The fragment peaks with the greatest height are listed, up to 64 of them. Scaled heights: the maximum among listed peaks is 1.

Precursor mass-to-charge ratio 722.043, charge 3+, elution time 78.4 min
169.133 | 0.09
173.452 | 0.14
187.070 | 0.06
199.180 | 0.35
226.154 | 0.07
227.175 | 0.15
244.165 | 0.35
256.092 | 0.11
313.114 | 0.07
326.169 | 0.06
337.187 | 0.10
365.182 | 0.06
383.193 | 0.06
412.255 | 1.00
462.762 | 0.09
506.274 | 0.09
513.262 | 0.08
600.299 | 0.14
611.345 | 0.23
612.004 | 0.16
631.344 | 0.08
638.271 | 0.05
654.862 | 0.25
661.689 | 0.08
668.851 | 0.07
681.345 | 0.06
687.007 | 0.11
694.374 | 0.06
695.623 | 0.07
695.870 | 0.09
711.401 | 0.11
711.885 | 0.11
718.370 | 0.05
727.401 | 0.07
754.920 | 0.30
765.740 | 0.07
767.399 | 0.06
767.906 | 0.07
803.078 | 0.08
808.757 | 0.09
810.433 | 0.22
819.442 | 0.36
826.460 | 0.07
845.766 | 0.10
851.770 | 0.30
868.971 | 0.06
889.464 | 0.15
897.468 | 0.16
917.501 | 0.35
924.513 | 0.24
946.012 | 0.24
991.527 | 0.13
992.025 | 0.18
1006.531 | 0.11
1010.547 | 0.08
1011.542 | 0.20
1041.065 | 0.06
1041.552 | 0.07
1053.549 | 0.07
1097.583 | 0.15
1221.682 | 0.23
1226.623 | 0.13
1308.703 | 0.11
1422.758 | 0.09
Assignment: GSEGPVESLSPISPTAKDPAPK
Est. probability: 99%
Molecular formula: C94H154N24O34; Bonds covered: 12 of 21; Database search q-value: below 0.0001; Source protein: ABC transporter ATP-binding protein (WMQ36_29860, A0ABV1DFM5); Protein positions: 332-353; Species: Enterocloster hominis; Precursor neutral mass: 2163.107 Da; Residues whose order the peaks leave open: G1-E3, P11-I12, P14-D18, P19-A20, P21-K22
Peak labels: y4 412.255 | y16++ 819.442 | y2 244.165 | y18++ 917.501 | y15++ 754.920 | y13++ 654.862 | y19++ 946.012 | y9 924.513 | y12++ 611.345 | y12 1221.682 | y8-NH3 810.433 | y10 1011.542 | b3-H2O 256.092 | y14++ 711.401 | y13 1308.703 | y10++ 506.274 | y9++ 462.762 | y2-H2O 226.154 | b4-H2O 313.114 | internal EGPV 383.193 | internal PVE 326.169 | internal EG 187.070 | y17++ 868.971 | b7-H2O 638.271

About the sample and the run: The sample: material: cell lysate; treatment: vehicle (DMSO); time: 4 h. Enzymatic digestion was performed using trypsin. Acquisition was done on Orbitrap Fusion.